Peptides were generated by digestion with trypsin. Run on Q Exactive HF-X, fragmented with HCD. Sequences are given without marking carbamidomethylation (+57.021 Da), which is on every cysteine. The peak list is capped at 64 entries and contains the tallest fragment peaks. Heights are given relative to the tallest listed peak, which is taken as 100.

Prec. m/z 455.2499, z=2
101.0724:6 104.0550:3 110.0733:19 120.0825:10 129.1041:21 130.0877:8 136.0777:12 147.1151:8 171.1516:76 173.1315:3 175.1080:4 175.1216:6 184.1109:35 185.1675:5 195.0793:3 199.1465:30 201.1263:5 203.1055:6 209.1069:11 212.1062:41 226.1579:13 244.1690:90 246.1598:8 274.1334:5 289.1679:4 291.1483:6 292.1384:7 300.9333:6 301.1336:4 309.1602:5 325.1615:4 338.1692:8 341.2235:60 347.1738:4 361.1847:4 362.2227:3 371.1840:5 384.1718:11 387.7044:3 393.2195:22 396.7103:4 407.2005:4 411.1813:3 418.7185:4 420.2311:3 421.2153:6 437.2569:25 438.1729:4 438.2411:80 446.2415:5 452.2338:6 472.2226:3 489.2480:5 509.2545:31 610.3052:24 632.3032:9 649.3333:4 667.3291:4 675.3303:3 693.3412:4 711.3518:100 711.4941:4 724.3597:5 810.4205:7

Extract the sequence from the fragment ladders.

Precursor m/z 455.2499, charge 2+, neutral mass 908.485 Da.

y ions: C-terminus first, starting mass water plus a proton (19.018):
y1 175.1216: +156.1038 = R
y(n) 289.1679: +114.0463 = perhaps N, or G + G
y(n) 452.2338: +163.0659 = Y
y(n) 509.2545: +57.0207 = G
y(n) 610.3052: +101.0507 = T
y(n) 711.3518: +101.0466 = T
y(n) 810.4205: +99.0687 = V
What remains between the final y ion and the whole peptide (MH+)? 99.07 = V

So far the sequence reads VVTTGY(114.0463 Da)R, with masses in place of the unread parts.

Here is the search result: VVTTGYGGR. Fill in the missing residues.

114.0463 = GG (calculated 114.043)
Total: 908.472 Da calculated, 908.485 Da from the precursor.

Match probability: 99%
Matched peaks:
y1 +R: 175.1216
y3 +GG: 289.1679
y4 +Y: 452.2338
y5 +G: 509.2545
y6 +T: 610.3052
y7 +T: 711.3518
y8 +V: 810.4205
b2 +VV: 199.1465
y7-H2O: 693.3412
y7-H2O^2: 347.1738
y8-H2O^2: 396.7103
a2: 171.1516
parent-H2O^2: 446.2415
Imm-Y: 136.0777